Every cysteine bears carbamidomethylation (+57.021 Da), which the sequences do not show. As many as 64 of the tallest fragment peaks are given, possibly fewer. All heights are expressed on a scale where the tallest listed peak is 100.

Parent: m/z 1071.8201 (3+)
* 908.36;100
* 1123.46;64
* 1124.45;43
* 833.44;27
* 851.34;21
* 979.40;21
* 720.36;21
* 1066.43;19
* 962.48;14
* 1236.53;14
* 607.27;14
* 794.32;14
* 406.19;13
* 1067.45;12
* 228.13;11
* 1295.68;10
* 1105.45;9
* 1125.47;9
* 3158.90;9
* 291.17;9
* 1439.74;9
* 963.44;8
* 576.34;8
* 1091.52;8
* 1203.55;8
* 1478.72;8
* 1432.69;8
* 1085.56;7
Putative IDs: {"NITDYLIEEVSAEEEELLGSAGGGDSEDGSK": "near certain, 99%"}
PTMs: none
Calculated monoisotopic mass: 3212.4368 Da
Cleavages seen: 15 of 30
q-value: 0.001
Measured neutral mass: 3212.438 Da
Residues whose order the peaks leave open: N1-I2, T3-Y5, V10-L17, G24-E27, G29-K31
Ions assigned:
* 908.36;100 "y10+"
* 1123.46;64 "y13+"
* 1124.45;43 "unknown"
* 833.44;27 "b7+"
* 851.34;21 "y9+"
* 979.40;21 "y11+"
* 720.36;21 "b6+"
* 1066.43;19 "y12+"
* 962.48;14 "b8+"
* 1236.53;14 "y14+"
* 607.27;14 "b5+"
* 794.32;14 "y8+"
* 406.19;13 "y4+"
* 1067.45;12 "unknown"
* 228.13;11 "b2+"
* 1295.68;10 "unknown"
* 1105.45;9 "y13-H2O+"
* 1125.47;9 "unknown"
* 3158.90;9 "unknown"
* 291.17;9 "y3+"
* 1439.74;9 "unknown"
* 963.44;8 "unknown"
* 576.34;8 "unknown"
* 1091.52;8 "b9+"
* 1203.55;8 "unknown"
* 1478.72;8 "unknown"
* 1432.69;8 "unknown"
* 1085.56;7 "unknown"

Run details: The sample originates from Danio rerio. Experimental condition: material: regenerating mandible tissue. Digestion: trypsin. MS instrument: Q Exactive HF. The software merged each recognised isotope cluster into one peak at charge 1.